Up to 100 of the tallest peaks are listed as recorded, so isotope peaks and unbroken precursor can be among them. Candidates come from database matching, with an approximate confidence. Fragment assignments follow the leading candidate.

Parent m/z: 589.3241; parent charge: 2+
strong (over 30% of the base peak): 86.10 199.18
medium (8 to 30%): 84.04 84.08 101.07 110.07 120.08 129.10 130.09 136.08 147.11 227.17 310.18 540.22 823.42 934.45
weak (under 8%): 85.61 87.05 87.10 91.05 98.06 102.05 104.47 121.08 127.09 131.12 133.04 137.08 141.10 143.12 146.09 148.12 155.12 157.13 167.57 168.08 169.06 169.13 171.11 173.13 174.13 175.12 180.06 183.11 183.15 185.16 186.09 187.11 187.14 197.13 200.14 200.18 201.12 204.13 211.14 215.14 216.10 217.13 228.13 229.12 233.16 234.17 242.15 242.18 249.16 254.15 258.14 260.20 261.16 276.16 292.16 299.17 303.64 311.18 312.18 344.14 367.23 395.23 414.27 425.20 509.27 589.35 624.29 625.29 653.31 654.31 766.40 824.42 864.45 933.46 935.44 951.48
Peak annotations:
147.11 → y(1) +K
310.18 → y(2) +Y
425.20 → y(3) +D
540.22 → y(4) +D
653.31 → y(5) +I
766.40 → y(6) +L
823.42 → y(7) +G
951.48 → y(8) +Q
227.17 → b(2) +LL
129.10 → y(1)-18
130.09 → y(1)-17
292.16 → y(2)-18
933.46 → y(8)-18
934.45 → y(8)-17
395.23 → b(4)-17
199.18 → a(2)
143.12 → GL-28 internal
171.11 → GL internal
186.09 → QG internal
201.12 → ID-28 internal
229.12 → ID internal
242.15 → LQ internal
299.17 → LQG internal
344.14 → IDD internal
84.04 → Imm-Q-17
84.08 → Imm-K-17
86.10 → Imm-L/I
101.07 → Imm-Q
136.08 → Imm-Y
87.10 → Imm-L/I 13C
137.08 → Imm-Y 13C
148.12 → y(1) 13C
200.18 → a(2) 13C
311.18 → y(2) 13C
654.31 → y(5) 13C
824.42 → y(7) 13C
Top candidate: LLQGLIDDYK (secure)
Elemental formula: C54H88N12O17
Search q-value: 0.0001
Protein match: Zinc finger CCCH domain-containing protein 3 (ZC3H3, Q8IXZ2)
Protein's organism: Homo sapiens
Order taken from the database: none

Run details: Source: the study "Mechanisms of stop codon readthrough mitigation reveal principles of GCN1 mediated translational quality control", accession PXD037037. The study's record names Caenorhabditis elegans and Homo sapiens. Proteolysis: trypsin. Fragmentation was carried out by HCD, with Q Exactive HF as the instrument.